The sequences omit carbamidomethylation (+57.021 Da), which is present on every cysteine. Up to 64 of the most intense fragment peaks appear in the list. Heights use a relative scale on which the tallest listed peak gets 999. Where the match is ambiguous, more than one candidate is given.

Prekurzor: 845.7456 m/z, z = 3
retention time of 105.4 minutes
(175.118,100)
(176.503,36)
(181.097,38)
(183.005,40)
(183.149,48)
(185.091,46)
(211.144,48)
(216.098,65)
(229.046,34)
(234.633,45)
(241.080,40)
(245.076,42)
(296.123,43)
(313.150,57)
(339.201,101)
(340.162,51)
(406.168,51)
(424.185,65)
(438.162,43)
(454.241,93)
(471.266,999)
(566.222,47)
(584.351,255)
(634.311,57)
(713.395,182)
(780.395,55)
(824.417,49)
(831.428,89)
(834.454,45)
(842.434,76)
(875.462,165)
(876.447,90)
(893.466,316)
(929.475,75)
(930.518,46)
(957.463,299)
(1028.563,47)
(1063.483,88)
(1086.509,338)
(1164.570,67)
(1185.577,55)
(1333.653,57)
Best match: EPSQPLQLPSEGSVEDEELPAQR (confidence 0.90)
PTMs: none; Monoisotopic mass: 2534.2136 Da; Share of listed intensity explained: 80%; Cleavages seen: 10 of 22; Protein: E3 ubiquitin-protein ligase SMURF1 (Smurf1, Q9CUN6); Species: Mus musculus; Measured neutral mass: 2534.215 Da
Peak annotations:
y1 +R: 175.118
y4 +PAQ: 471.266
y5 +L: 584.351
y6 +E: 713.395
y7 +E: 842.434
y8 +D: 957.463
y9 +E: 1086.509
y10 +V: 1185.577
b7: 780.395
b8 +L: 893.466
y4-NH3: 454.241
y7-H2O: 824.417
b3-H2O: 296.123
b4-H2O: 424.185
b6-H2O: 634.311
b8-H2O: 875.462
b8-NH3: 876.447
int(PL-CO): 183.149
int(PS): 185.091
int(PL): 211.144
int(SQ): 216.098
int(ED): 245.076
int(PSQ): 313.150
int(QPL): 339.201

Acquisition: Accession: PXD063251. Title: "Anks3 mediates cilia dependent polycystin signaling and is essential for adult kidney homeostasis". Sample organism: Mus musculus. Sample conditions: strain: Pkd1 flox/flox; Pax8rtTA; TetOCre; material: primary kidney cell culture; extract: anti-Anks3 immunoprecipitate, 75 kDa gel band. The protein sample was treated with trypsin for digestion. Instrument = Q Exactive Plus.